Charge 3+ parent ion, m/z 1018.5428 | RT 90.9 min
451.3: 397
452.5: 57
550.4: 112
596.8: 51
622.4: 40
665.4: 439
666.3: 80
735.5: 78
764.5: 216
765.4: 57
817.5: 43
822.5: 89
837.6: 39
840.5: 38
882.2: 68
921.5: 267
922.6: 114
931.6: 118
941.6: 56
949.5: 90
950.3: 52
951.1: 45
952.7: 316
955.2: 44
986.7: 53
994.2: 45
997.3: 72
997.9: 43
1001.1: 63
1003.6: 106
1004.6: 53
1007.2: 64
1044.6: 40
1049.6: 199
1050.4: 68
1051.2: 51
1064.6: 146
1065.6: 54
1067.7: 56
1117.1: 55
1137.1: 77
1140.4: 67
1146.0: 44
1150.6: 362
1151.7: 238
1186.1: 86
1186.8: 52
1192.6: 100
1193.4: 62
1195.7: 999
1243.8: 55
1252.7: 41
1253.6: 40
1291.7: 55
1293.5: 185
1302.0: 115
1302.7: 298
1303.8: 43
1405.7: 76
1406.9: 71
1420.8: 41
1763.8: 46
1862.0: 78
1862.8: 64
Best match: [TMTpro]-TTDLSVQTPSADLEVQDGQVDVK[TMTpro] (prob. 99%)
Error: +0.1 ppm | Intensity explained: 66% | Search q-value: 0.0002 | From protein: Protein AHNAK2 (AHNAK2, Q8IVF2) | Location: 720-742 | Residues the ladder does not order: T1-D3, P9-A11, D12-L13, G18-Q19
Matched peaks: [(451.3, "y(1)"), (550.4, "y(2)"), (665.4, "y(3)"), (764.5, "y(4)"), (949.5, "y(6)"), (1064.6, "y(7)"), (1192.6, "y(8)"), (596.8, "y(8)++"), (1291.7, "y(9)"), (1420.8, "y(10)"), (952.7, "y(15)++"), (1117.1, "y(18)++"), (622.4, "b(3)"), (735.5, "b(4)"), (822.5, "b(5)"), (921.5, "b(6)"), (1049.6, "b(7)"), (1150.6, "b(8)"), (1405.7, "b(11)"), (817.5, "b(13)++"), (882.2, "b(14)++"), (1862.0, "b(15)"), (1252.7, "b(21)++"), (1302.0, "b(22)++"), (986.7, "b(16)-H2O++"), (1186.1, "b(20)-H2O++"), (1243.8, "b(21)-H2O++"), (931.6, "b(15)++ or y(6)-H2O"), (1293.5, "b(22)-H2O++ or b(22)-NH3++"), (452.5, "y(1) 13C"), (666.3, "y(3) 13C"), (765.4, "y(4) 13C"), (922.6, "b(6) 13C"), (1050.4, "b(7) 13C"), (1065.6, "y(7) 13C"), (1151.7, "b(8) 13C"), (1193.4, "y(8) 13C"), (1406.9, "b(11) 13C"), (1862.8, "b(15) 13C")]

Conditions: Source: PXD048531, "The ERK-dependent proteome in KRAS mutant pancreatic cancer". Sample species: Homo sapiens. Urea lysis, reduction/alkylation, LysC/trypsin digestion, TMTpro 16-plex labelling, high-pH RP fractionation (24 proteome fractions; Fe-NTA then TiO2 phosphoenrichment), nanoLC C18 120 min on Orbitrap Fusion Lumos, SPS-MS3 for proteome, HCD MS2 for phosphoproteome. The sample: material: cultured cells; health: pancreatic ductal adenocarcinoma (KRAS mutant); extract: total peptides (global proteome); multiplexed conditions: SCH772984 1 uM vs vehicle (DMSO), 1 h and 24 h; fraction: 8. The proteins had been digested by trypsin. MS instrument: Orbitrap Fusion Lumos | fragmentation: CID. Fragments were measured at unit resolution, so match them within 0.5 m/z.